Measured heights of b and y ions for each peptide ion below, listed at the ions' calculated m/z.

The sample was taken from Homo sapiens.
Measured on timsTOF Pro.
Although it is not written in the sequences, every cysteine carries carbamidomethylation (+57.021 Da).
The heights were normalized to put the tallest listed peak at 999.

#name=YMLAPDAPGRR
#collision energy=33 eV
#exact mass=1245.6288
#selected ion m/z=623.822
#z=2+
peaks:
295.1111: 679 b2
408.1952: 999 b3
479.2323: 295 b4
485.2943: 393 y4
556.3314: 991 y5
691.3120: 279 b6
768.4111: 459 y7
839.4482: 221 y8
952.5323: 221 y9
1072.5244: 82 b10
$$$$

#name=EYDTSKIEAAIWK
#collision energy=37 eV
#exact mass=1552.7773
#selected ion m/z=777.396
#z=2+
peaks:
293.1132: 648 b2
333.1921: 716 y2
408.1401: 770 b3
509.1878: 351 b4
517.3133: 580 y4
588.3504: 351 y5
717.3930: 310 y6
724.3148: 716 b6
830.4771: 999 y7
958.5720: 135 y8
1037.4786: 837 b9
1045.6040: 472 y9
1108.5157: 378 b10
1221.5997: 270 b11
$$$$

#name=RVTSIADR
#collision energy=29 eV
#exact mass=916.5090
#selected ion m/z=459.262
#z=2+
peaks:
256.1768: 144 b2
290.1459: 271 y2
357.2245: 451 b3
361.1830: 505 y3
444.2565: 319 b4
474.2671: 169 y4
557.3406: 488 b5
561.2991: 277 y5
628.3777: 150 b6
662.3468: 500 y6
743.4046: 999 b7
761.4152: 572 y7
$$$$